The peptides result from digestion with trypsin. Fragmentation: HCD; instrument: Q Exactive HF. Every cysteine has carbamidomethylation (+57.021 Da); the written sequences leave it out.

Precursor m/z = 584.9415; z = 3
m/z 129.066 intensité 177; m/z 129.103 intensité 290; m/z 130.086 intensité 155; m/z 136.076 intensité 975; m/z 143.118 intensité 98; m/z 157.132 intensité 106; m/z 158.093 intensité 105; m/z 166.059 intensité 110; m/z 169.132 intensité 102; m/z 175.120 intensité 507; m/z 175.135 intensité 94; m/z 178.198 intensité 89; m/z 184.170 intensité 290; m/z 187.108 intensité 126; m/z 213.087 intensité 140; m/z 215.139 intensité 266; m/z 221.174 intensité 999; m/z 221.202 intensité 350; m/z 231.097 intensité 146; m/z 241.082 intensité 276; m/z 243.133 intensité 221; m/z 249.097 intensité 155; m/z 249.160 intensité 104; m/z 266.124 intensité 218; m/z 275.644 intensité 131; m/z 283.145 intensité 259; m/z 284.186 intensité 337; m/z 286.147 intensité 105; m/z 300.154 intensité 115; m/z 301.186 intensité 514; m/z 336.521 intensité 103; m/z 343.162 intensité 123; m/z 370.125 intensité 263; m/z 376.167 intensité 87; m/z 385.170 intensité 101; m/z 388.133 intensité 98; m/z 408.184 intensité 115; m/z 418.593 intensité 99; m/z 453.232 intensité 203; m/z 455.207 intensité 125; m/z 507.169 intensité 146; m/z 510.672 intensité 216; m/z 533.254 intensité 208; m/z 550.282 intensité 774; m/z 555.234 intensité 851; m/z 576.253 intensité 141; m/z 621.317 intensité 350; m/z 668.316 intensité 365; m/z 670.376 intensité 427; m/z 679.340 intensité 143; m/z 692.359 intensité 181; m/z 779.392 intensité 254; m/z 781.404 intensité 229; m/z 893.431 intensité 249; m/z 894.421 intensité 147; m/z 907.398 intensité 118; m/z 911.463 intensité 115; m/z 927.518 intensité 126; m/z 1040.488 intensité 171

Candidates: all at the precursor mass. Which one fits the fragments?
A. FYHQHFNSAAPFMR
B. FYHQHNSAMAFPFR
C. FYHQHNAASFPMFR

FYHQHFNSAAPFMR, option A.

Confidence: 99%
Peak identities: 136.076 [imm Y], 158.093 [y1-NH3], 175.120 [y1], 275.644 [y4 2+], 283.145 [a2], 376.167 [int PFM], 453.232 [y3], 533.254 [y4-NH3], 550.282 [y4], 576.253 [b4], 621.317 [y5], 692.359 [y6], 779.392 [y7], 893.431 [y8], 1040.488 [y9]